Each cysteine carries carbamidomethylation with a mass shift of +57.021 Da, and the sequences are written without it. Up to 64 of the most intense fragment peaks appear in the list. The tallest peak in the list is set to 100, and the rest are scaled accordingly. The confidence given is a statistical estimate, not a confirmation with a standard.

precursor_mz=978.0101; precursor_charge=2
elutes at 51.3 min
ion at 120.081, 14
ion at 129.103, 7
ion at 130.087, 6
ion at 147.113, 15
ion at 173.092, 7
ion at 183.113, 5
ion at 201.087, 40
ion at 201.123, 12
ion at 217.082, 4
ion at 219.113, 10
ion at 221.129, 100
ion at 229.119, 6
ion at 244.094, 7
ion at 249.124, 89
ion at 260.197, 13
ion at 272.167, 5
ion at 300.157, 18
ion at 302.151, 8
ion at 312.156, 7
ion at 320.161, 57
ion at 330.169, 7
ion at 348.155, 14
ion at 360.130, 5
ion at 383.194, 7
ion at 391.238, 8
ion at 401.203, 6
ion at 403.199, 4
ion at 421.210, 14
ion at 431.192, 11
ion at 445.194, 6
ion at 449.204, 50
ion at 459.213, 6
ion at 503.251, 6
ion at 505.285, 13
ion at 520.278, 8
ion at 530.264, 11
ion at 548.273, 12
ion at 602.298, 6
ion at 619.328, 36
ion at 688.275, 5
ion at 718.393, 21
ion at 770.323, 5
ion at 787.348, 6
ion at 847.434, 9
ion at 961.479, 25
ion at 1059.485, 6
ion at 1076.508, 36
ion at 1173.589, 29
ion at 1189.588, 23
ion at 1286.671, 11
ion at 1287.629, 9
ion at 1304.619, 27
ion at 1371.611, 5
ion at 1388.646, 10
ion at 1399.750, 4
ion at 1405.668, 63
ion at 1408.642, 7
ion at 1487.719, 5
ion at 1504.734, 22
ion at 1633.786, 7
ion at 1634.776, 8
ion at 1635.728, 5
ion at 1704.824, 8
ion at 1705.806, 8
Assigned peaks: 272.167: y2 +PR, 1173.589: y11, 1286.671: y12 +I, 1399.750: y13 +L
ID: EESPLLIGQQSTVSDVPR
Match probability: 60%
Not ruled out: other [40%]
Measured neutral mass: 1954.006 Da
Probable co-eluting peptide: TFAEVTDLDNEVNNMLK [z=2] - 147.113: y1, 249.124: b2, 260.197: y2, 320.161: b3, 391.238: y3, 449.204: b4, 548.273: b5, 619.328: y5, 718.393: y6, 847.434: y7, 961.479: y8, 1076.508: y9, 1189.588: y10, 1304.619: y11, 1405.668: y12, 1504.734: y13

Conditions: Origin (species): Homo sapiens. Conditions of this sample: strain: primary bone marrow mesenchymal stem cells; material: extracellular vesicles from conditioned medium; treatment: 3D dynamic aggregate culture; medium: alpha-MEM with 10% EV-depleted fetal bovine serum; extract: PEG precipitation, S-trap digest, high pH reversed-phase fractionation. The enzyme used for digestion was trypsin. The data come from Q Exactive HF.